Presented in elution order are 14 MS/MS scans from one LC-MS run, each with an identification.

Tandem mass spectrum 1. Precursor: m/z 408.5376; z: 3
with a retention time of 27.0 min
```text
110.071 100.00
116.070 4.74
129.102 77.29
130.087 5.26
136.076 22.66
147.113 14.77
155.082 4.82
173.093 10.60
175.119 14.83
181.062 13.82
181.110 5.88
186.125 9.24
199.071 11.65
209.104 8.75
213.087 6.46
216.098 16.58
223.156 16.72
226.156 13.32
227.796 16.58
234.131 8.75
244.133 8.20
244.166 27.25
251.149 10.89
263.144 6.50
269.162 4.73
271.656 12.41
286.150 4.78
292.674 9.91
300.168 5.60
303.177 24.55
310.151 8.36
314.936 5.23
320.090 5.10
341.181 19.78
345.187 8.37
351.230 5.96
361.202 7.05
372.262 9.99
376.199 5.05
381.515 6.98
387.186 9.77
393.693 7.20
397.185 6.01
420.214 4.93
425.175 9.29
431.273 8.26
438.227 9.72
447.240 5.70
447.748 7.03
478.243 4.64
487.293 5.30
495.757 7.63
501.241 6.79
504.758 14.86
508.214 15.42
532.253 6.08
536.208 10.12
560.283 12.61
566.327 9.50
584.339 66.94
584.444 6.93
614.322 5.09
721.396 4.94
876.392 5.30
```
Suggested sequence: SQDTAHPDKPK (confidence 99%)
Chemical formula: C51H82N16O19 | Calculated mass: 1222.5942 Da | Residues whose order the peaks leave open: S1-Q2, T4-A5
Peak assignments: [(110.071, "H immonium"), (129.102, "y1-H2O"), (130.087, "y1-NH3"), (147.113, "y1"), (199.071, "b2-NH3"), (216.098, "b2"), (226.156, "y2-H2O"), (244.166, "y2"), (292.674, "y5++"), (310.151, "TAH internal"), (341.181, "PDK internal"), (361.202, "y6++"), (372.262, "y3"), (425.175, "DTAH internal"), (447.240, "y8++"), (478.243, "HPDK internal"), (487.293, "y4"), (495.757, "y9-H2O++"), (504.758, "y9++"), (560.283, "y10-NH3++"), (566.327, "y5-H2O"), (584.339, "y5"), (721.396, "y6")]

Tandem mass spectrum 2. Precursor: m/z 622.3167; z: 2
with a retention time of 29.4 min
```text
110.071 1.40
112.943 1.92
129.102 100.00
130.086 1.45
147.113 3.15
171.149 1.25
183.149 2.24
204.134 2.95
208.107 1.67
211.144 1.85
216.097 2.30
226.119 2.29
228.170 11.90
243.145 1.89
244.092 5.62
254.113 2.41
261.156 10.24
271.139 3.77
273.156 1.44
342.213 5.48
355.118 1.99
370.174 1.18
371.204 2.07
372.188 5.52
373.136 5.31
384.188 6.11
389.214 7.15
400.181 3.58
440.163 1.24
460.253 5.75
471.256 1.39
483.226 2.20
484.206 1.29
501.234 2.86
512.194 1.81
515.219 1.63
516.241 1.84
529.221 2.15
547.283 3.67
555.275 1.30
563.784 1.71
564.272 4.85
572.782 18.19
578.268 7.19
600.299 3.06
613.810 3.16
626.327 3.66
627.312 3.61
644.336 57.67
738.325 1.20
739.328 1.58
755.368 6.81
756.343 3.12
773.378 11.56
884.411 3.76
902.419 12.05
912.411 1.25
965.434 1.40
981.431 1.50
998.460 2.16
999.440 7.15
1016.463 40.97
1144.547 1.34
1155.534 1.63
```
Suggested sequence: VKNEEPSAQGGK (confidence 99%)
Chemical formula: C51H86N16O20 | Calculated mass: 1242.6204 Da | Residues whose order the peaks leave open: none
Peak assignments: [(129.102, "y1-H2O"), (130.086, "y1-NH3"), (147.113, "y1"), (204.134, "y2"), (211.144, "b2-NH3"), (216.097, "NE-CO internal"), (228.170, "b2"), (243.145, "y3-H2O"), (244.092, "NE internal"), (261.156, "y3"), (342.213, "b3"), (371.204, "y4-H2O"), (372.188, "y4-NH3"), (373.136, "NEE internal"), (384.188, "PSAQ internal"), (389.214, "y4"), (460.253, "y5"), (471.256, "b4"), (501.234, "KNEE internal"), (547.283, "y6"), (564.272, "y11-NH3++"), (572.782, "y11++"), (600.299, "b5"), (626.327, "y7-H2O"), (627.312, "y7-NH3"), (644.336, "y7"), (755.368, "y8-H2O"), (773.378, "y8"), (884.411, "y9-H2O"), (902.419, "y9"), (998.460, "y10-H2O"), (999.440, "y10-NH3"), (1016.463, "y10")]

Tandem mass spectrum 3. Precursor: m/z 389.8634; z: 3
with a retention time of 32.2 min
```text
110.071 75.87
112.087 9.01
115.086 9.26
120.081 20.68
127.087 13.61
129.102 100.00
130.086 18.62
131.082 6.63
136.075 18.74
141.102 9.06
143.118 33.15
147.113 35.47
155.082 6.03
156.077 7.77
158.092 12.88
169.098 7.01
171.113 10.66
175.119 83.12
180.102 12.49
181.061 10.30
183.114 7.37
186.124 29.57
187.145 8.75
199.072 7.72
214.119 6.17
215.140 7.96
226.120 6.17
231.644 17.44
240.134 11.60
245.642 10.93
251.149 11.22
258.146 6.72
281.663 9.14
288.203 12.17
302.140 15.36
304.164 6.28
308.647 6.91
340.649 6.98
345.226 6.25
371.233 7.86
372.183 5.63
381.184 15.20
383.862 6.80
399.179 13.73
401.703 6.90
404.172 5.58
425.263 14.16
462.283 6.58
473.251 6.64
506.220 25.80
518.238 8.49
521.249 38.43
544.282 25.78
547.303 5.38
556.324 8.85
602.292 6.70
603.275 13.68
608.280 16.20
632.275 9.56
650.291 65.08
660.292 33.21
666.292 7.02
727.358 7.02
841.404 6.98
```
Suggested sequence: EKLHGPDSER (confidence 99%)
Chemical formula: C48H78N16O18 | Calculated mass: 1166.5680 Da | Residues whose order the peaks leave open: E1-K2, D7-S8
Peak assignments: [(110.071, "H immonium"), (112.087, "R-NH3 immonium"), (158.092, "y1-NH3"), (175.119, "y1"), (240.134, "b2-H2O"), (245.642, "b4-H2O++"), (258.146, "b2"), (302.140, "y5++"), (304.164, "y2"), (371.233, "b3"), (383.862, "parent-H2O+++"), (399.179, "y7++"), (506.220, "y4"), (547.303, "b5-H2O"), (603.275, "y5"), (660.292, "y6")]

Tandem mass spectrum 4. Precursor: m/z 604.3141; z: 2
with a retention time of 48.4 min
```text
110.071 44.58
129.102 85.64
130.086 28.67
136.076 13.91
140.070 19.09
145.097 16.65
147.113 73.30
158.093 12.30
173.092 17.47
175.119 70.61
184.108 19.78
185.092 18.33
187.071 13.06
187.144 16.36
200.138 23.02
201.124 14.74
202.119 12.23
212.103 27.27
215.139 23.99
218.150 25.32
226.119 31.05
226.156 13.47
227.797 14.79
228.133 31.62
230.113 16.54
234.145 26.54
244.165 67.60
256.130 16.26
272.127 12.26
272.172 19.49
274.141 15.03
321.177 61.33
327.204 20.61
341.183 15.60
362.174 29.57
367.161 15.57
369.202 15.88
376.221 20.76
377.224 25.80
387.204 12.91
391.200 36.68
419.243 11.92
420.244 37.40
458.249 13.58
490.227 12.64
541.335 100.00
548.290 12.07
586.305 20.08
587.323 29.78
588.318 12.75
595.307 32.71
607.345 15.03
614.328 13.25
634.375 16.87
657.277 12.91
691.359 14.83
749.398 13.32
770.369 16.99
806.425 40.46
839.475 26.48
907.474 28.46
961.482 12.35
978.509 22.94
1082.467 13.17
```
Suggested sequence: QTATGDTIVSSK (confidence 99%)
Chemical formula: C49H86N14O21 | Calculated mass: 1206.6092 Da | Residues whose order the peaks leave open: Q1-T2, T7-I8
Peak assignments: [(129.102, "y1-H2O"), (130.086, "y1-NH3"), (147.113, "y1"), (202.119, "a2"), (212.103, "b2-H2O"), (230.113, "b2"), (234.145, "y2"), (256.130, "TAT-H2O internal"), (274.141, "TAT internal"), (321.177, "y3"), (420.244, "y4"), (595.307, "parent-H2O++"), (634.375, "y6"), (657.277, "b7-H2O"), (749.398, "y7"), (770.369, "b8-H2O"), (806.425, "y8"), (907.474, "y9"), (961.482, "y10-NH3"), (978.509, "y10")]

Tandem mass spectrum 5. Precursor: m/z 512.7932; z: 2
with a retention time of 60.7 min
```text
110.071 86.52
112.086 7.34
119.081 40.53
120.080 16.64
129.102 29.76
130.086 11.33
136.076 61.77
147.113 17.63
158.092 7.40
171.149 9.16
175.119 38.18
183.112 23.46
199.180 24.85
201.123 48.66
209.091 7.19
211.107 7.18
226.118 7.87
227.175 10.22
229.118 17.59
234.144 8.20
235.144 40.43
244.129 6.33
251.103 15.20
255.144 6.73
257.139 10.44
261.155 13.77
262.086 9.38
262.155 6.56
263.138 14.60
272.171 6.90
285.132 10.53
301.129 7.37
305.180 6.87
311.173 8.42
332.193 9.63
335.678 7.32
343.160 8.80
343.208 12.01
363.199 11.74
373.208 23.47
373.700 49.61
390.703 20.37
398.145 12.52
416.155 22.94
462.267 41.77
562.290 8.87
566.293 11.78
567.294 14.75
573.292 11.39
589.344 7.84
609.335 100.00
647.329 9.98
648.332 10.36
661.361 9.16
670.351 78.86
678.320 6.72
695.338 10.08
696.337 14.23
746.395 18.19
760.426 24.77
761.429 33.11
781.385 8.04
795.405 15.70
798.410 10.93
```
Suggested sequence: LLQPTEAPR (confidence 99%)
Chemical formula: C45H77N13O14 | Calculated mass: 1023.5713 Da | Residues whose order the peaks leave open: P4-E6
Peak assignments: [(112.086, "R-NH3 immonium"), (158.092, "y1-NH3"), (175.119, "y1"), (199.180, "a2"), (227.175, "b2"), (255.144, "y2-NH3"), (272.171, "y2"), (335.678, "y6++"), (343.208, "y3"), (390.703, "y7-H2O++"), (670.351, "y6"), (781.385, "y7-NH3"), (798.410, "y7")]

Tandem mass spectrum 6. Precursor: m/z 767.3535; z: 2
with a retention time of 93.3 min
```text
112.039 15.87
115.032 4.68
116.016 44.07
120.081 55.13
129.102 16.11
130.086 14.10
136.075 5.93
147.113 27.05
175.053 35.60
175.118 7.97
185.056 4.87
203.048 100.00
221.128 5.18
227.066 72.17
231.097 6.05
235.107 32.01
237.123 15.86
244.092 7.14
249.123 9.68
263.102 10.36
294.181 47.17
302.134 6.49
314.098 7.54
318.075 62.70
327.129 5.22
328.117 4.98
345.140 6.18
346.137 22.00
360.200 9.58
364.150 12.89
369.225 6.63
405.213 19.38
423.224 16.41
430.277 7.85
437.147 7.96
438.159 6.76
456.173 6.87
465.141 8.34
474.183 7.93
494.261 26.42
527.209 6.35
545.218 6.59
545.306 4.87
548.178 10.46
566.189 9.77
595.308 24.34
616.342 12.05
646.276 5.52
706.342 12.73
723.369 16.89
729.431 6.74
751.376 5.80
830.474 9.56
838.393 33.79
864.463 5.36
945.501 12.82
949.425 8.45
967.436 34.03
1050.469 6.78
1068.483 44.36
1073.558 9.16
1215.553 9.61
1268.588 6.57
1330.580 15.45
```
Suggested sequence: DSEEQDTLADALAR (confidence 90%)
Chemical formula: C61H100N18O28 | Calculated mass: 1532.6954 Da | Residues whose order the peaks leave open: D1-E4, A11-A13
Peak assignments: [(175.118, "y1"), (185.056, "b2-H2O"), (314.098, "b3-H2O"), (430.277, "y4"), (545.306, "y5"), (616.342, "y6"), (729.431, "y7"), (830.474, "y8"), (945.501, "y9"), (1073.558, "y10")]
Probably co-isolated: TYGESMLYLDGQR/2 at m/z 766.85, with y3 360.200, y6 751.376, y7 864.463, y11 1268.588

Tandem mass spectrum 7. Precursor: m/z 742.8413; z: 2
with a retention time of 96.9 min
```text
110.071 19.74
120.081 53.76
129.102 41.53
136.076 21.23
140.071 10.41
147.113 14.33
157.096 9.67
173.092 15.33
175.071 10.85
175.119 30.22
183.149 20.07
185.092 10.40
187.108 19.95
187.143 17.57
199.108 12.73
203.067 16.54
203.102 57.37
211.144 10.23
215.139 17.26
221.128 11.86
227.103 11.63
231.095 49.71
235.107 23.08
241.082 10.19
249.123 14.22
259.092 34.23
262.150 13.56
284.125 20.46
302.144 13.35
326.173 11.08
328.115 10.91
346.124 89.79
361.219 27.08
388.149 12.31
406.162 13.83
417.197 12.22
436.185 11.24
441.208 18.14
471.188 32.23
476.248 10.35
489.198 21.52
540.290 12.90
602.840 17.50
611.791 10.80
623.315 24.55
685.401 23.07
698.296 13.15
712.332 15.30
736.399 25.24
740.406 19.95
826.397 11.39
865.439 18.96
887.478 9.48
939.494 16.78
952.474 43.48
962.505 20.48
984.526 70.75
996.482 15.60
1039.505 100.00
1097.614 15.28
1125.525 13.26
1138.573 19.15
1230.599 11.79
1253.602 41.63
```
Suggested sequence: DFPEGNIYLC(cam)EK (confidence 99%)
Chemical formula: C66H97N15O22S | Calculated mass: 1483.6653 Da | Residues whose order the peaks leave open: D1-F2, G5-I7, Y8-L9, C10-E11
Peak assignments: [(120.081, "F immonium"), (129.102, "y1-H2O"), (136.076, "Y immonium"), (147.113, "y1"), (235.107, "a2"), (436.185, "y3"), (471.188, "b4-H2O"), (489.198, "b4"), (611.791, "y10++"), (712.332, "y5"), (996.482, "y8"), (1125.525, "y9")]
Probably co-isolated: TEDVSSEIFDVSR/2 at m/z 742.34, with y1 175.119, y2 262.150, b3 346.124, y3 361.219, y4 476.248, y5 623.315, y6 736.399, y7 865.439, y8 952.474, y9 1039.505, y10 1138.573, y11 1253.602

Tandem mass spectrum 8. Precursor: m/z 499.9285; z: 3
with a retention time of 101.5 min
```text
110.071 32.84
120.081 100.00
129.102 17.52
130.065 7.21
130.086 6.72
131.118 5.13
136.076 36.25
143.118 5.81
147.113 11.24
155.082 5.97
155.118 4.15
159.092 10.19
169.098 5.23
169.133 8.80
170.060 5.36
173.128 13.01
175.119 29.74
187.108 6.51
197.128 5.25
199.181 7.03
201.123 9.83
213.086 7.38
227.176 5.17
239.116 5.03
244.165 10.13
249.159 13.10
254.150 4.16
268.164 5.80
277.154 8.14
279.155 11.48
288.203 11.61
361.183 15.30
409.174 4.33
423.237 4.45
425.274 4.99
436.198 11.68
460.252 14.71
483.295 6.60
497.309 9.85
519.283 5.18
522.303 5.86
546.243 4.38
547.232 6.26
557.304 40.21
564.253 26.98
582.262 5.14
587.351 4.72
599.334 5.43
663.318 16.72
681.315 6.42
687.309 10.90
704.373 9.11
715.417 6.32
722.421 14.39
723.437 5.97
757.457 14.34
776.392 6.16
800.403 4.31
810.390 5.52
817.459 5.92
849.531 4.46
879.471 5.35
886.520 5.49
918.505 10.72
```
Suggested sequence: VDDLHTLFPVADR (confidence 99%)
Chemical formula: C67H104N18O21 | Calculated mass: 1496.7623 Da | Residues whose order the peaks leave open: V1-H5, A11-D12
Peak assignments: [(110.071, "H immonium"), (120.081, "F immonium"), (169.133, "PV-CO internal"), (175.119, "y1"), (187.108, "a2"), (197.128, "PV internal"), (239.116, "HT internal"), (268.164, "PVA internal"), (279.155, "y5++"), (361.183, "y3"), (460.252, "y4"), (519.283, "y9-H2O++"), (557.304, "y5"), (681.315, "b6"), (704.373, "y6"), (776.392, "b7-H2O"), (817.459, "y7"), (918.505, "y8")]

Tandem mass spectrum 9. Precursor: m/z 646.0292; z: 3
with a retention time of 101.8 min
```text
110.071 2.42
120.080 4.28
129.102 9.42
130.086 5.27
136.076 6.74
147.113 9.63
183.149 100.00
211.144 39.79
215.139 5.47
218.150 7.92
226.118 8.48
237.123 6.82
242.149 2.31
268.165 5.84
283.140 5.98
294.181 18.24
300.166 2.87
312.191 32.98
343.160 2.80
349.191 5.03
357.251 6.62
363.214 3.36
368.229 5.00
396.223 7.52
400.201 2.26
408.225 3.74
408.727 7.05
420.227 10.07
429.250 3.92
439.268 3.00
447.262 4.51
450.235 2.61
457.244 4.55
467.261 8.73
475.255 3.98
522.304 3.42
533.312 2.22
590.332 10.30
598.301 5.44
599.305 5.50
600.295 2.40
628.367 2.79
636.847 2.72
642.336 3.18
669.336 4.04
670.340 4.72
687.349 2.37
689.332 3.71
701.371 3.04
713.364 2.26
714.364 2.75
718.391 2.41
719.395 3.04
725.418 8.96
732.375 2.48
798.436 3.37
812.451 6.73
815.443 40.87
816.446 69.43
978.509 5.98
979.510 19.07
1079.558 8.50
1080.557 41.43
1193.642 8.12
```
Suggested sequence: VNEIKDILAQSPAAEPLK (confidence 90%)
Chemical formula: C86H146N22O28 | Calculated mass: 1935.0677 Da | Residues whose order the peaks leave open: V1-E3, I4-I7, L8-S11, A13-E15, P16-L17
Peak assignments: [(129.102, "y1-H2O"), (130.086, "y1-NH3"), (147.113, "y1"), (343.160, "b3"), (357.251, "y3"), (363.214, "y7++"), (628.367, "y6"), (725.418, "y7"), (812.451, "b7"), (1193.642, "b11-H2O")]

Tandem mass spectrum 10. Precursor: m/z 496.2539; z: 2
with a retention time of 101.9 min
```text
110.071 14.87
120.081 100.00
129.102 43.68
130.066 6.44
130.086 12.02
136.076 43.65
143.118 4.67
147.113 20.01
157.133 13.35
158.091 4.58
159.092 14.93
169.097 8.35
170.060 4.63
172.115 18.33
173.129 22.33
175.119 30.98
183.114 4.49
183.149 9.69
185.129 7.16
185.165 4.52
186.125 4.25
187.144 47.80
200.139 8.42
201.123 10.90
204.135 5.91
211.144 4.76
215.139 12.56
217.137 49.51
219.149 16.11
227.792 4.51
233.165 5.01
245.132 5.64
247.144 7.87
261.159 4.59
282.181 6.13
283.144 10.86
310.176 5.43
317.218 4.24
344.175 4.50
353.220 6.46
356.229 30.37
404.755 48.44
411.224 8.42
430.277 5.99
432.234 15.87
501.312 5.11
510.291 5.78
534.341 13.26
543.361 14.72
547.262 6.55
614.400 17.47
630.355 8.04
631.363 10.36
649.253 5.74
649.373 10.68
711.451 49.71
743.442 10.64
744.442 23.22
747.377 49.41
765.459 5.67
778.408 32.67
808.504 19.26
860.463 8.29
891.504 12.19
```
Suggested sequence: MISLDAWR (confidence 99%)
Chemical formula: C44H70N12O12S | Calculated mass: 990.4957 Da | Residues whose order the peaks leave open: S3-L4, A6-W7
Peak assignments: [(158.091, "y1-NH3"), (159.092, "W immonium"), (175.119, "y1"), (217.137, "a2"), (245.132, "b2"), (344.175, "y2-NH3"), (432.234, "y3"), (547.262, "y4"), (747.377, "y6"), (860.463, "y7")]
Probably co-isolated: ALPPALAALR/2 at m/z 496.82, with b2 185.129, b3 282.181, y4 430.277, y5 543.361, y6 614.400, y7 711.451, y8 808.504

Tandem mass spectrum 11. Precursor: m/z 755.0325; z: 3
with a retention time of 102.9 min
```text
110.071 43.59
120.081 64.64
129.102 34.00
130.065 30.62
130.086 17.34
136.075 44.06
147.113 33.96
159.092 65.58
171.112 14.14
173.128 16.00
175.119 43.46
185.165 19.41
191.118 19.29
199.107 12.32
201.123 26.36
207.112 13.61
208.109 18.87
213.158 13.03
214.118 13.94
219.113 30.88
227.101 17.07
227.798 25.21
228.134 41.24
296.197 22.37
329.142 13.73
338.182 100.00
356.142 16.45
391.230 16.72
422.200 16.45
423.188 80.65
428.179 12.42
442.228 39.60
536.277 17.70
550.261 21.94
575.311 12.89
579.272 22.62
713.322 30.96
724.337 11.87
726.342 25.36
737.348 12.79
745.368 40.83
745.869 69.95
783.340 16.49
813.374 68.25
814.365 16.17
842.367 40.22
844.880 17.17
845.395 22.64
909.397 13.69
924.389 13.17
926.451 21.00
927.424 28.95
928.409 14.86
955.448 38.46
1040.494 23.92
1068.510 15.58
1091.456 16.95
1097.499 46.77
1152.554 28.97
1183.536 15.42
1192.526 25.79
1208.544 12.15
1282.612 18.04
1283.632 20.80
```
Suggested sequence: INVDIPEEANQNLSFSSTER (confidence 90%)
Chemical formula: C95H151N27O37 | Calculated mass: 2262.0764 Da | Residues whose order the peaks leave open: I1-N2, V3-D4, I5-A9, N10-Q11, S16-E19
Peak assignments: [(120.081, "F immonium"), (175.119, "y1"), (228.134, "b2"), (356.142, "PEE internal"), (423.188, "FSST internal"), (442.228, "b4"), (579.272, "y5"), (726.342, "y6"), (813.374, "y7"), (926.451, "y8"), (1040.494, "y9"), (1282.612, "y11")]
Probably co-isolated: QPVDLLEYPDYR/2 at m/z 754.37, with y2 338.182, y4 550.261, y5 713.322, y6 842.367, y7 955.448

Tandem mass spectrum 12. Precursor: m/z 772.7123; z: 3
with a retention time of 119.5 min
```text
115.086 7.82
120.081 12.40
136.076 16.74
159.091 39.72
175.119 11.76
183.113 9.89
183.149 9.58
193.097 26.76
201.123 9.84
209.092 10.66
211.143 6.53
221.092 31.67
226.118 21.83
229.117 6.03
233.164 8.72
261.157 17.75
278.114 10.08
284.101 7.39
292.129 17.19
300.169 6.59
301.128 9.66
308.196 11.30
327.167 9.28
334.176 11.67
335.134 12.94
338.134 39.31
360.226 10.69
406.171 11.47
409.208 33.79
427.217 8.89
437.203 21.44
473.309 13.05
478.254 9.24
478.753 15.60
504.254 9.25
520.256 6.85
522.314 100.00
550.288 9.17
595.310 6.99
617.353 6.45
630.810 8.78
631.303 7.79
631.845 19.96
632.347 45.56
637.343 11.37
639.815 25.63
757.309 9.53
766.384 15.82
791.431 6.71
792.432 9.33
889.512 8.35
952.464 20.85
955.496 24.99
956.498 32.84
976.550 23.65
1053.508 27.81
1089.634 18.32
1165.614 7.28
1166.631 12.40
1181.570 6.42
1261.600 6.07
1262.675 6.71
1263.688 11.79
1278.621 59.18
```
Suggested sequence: GYIWNYGALPQTWEDPHLR (confidence 99%)
Chemical formula: C109H150N28O29 | Calculated mass: 2315.1124 Da | Residues whose order the peaks leave open: G1-Y2, N5-L9, P16-L18
Peak assignments: [(136.076, "Y immonium"), (159.091, "W immonium"), (175.119, "y1"), (183.149, "LP-CO internal"), (193.097, "a2"), (211.143, "LP internal"), (221.092, "b2"), (226.118, "PQ internal"), (278.114, "NY internal"), (292.129, "YGA internal"), (300.169, "IW internal"), (301.128, "WN internal"), (327.167, "PQT internal"), (334.176, "b3"), (335.134, "NYG internal"), (406.171, "NYGA internal"), (520.256, "b4"), (522.314, "y4"), (630.810, "y10-H2O++"), (631.303, "y10-NH3++"), (637.343, "y5"), (639.815, "y10++"), (766.384, "y6"), (952.464, "y7"), (1053.508, "y8"), (1181.570, "y9"), (1261.600, "y10-NH3"), (1278.621, "y10")]

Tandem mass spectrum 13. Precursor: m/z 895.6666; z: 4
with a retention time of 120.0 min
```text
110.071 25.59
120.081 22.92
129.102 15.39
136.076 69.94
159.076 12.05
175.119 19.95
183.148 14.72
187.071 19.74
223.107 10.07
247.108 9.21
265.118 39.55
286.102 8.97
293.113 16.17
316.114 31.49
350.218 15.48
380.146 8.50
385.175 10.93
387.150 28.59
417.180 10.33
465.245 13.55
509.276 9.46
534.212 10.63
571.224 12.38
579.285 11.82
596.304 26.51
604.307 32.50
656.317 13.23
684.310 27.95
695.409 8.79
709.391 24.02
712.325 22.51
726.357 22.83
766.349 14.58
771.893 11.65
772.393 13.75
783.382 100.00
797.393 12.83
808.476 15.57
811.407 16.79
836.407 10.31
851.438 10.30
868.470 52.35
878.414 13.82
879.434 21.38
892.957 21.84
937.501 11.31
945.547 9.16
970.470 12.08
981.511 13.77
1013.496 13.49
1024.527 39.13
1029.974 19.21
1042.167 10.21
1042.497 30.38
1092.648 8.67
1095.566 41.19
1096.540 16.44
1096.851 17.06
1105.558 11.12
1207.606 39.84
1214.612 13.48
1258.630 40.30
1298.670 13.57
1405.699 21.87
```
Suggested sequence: EYYSEADASHC(cam)IQQILESVNHC(cam)HLNGIVHR (confidence 90%)
Chemical formula: C152H231N47O50S2 | Calculated mass: 3578.6419 Da | Residues whose order the peaks leave open: E1-Y2, S4-I15, S18-H21, N25-H29
Peak assignments: [(110.071, "H immonium"), (136.076, "Y immonium"), (175.119, "y1"), (265.118, "a2"), (293.113, "b2"), (316.114, "EAD internal"), (350.218, "IVH internal"), (380.146, "YSE internal"), (387.150, "EADA internal"), (695.409, "y6"), (771.893, "y13++"), (772.393, "y13++ M+1"), (808.476, "y7"), (836.407, "y14++"), (892.957, "y15++"), (945.547, "y8"), (1042.167, "y27+++"), (1042.497, "y27+++ M+1"), (1096.540, "y28+++"), (1105.558, "y9")]

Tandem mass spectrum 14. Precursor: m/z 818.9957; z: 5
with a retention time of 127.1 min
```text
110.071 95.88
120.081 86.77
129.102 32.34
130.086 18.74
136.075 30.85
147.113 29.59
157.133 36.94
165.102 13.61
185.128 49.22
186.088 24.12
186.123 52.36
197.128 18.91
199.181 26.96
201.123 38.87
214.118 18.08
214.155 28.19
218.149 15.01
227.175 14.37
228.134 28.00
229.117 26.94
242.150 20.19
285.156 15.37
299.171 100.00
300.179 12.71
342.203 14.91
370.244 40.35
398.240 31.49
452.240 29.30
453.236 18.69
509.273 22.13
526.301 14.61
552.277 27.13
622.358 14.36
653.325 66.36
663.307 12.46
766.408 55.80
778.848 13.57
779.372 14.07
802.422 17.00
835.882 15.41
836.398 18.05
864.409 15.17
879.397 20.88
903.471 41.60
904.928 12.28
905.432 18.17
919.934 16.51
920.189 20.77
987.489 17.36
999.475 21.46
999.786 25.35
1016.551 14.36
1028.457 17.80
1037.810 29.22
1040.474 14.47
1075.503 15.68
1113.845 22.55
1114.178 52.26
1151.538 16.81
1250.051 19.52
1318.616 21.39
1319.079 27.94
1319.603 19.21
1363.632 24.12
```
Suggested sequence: LANVQLLDIDGGFVHSDGAISC(cam)HDMFDFLHLTGGGYAK (confidence 99%)
Chemical formula: C182H272N48O56S2 | Calculated mass: 4089.9353 Da | Residues whose order the peaks leave open: L1-A2, D10-V14, S16-I20, S21-C22, D24-F28, G33-Y36
Peak assignments: [(110.071, "H immonium"), (120.081, "F immonium"), (129.102, "y1-H2O"), (130.086, "y1-NH3"), (136.075, "Y immonium"), (147.113, "y1"), (157.133, "a2"), (185.128, "b2"), (186.088, "AN internal"), (186.123, "NV-CO internal"), (199.181, "LL-CO internal"), (201.123, "y2-NH3"), (214.118, "NV internal"), (214.155, "QL-CO internal"), (218.149, "y2"), (227.175, "LL internal"), (228.134, "VQ internal"), (229.117, "LD internal"), (242.150, "QL internal"), (285.156, "ANV internal"), (299.171, "b3"), (342.203, "LLD internal"), (370.244, "a4"), (398.240, "b4"), (452.240, "y9++"), (509.273, "b5-NH3"), (526.301, "b5"), (552.277, "y6"), (622.358, "b6-NH3"), (653.325, "y7"), (766.408, "y8"), (836.398, "y15++"), (879.397, "y24+++"), (903.471, "y9"), (904.928, "y16++"), (905.432, "y16++ M+1"), (1016.551, "y10"), (1028.457, "y18++"), (1037.810, "y29+++"), (1075.503, "y30+++"), (1113.845, "y31+++"), (1114.178, "y31+++ M+1"), (1151.538, "y32+++"), (1250.051, "y23++")]

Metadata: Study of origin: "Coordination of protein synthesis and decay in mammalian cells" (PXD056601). This sample is of Mus musculus origin. The study asks how changes in global protein synthesis rates alter protein degradation and dilution rates in mammalian cells. It combines live-cell imaging and modelling with label-free proteomics of mouse fibroblasts (NIH/3T3) and mouse embryonic stem cells (CGR8) treated with cycloheximide or DMSO vehicle. The digestion used trypsin. The instrument was Orbitrap Exploris 480, and the fragmentation method was HCD.